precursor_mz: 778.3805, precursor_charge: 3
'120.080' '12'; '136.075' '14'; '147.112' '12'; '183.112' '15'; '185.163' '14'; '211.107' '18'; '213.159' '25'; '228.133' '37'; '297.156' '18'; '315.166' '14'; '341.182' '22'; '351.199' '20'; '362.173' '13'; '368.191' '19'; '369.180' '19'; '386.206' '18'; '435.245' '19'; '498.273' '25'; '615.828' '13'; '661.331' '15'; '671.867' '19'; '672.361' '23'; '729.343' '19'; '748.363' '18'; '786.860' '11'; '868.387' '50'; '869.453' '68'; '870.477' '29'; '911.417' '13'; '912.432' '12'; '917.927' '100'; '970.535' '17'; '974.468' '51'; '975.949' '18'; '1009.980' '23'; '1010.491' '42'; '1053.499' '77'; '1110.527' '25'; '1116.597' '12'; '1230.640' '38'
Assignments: y1 = 147.11 | y3 = 351.20 | y4 = 498.27 | y5 = 661.33 | y6 = 748.36 | y7 = 911.42 | y11²⁺ = 729.34 | y12²⁺ = 786.86 | y13²⁺ = 868.39 | y14²⁺ = 917.93 | y15²⁺ = 974.47 | y16²⁺ = 1009.98 | y17²⁺ = 1053.50 | y18²⁺ = 1110.53 | b2 = 228.13 | b3 = 315.17 | b4 = 386.21 | b2-NH3 = 211.11 | b3-H2O = 297.16 | b4-H2O = 368.19 | b4-NH3 = 369.18 | IV-CO internal = 185.16 | IV internal = 213.16 | Imm-F = 120.08 | Imm-Y = 136.08
Candidate: LNSAIVYDRDFQYSYFGFK
Conf.: near certain
Runners-up: none
PTMs: none
Mass error: +1.4 ppm
Bonds covered: 14 of 18
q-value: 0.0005
Observed mass: 2332.120 Da

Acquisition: Yeast (Saccharomyces cerevisiae) strains expressing HA-tagged Tom40 or a Tom40-18 variant were compared with a pdr5-deletion strain carrying the empty p426-ADH vector, four replicates each. The design likely probes proteins associated with the mitochondrial outer membrane translocase Tom40. Sample conditions: organism: Saccharomyces cerevisiae. The enzyme used for digestion was trypsin. The experiment used HCD for fragmentation.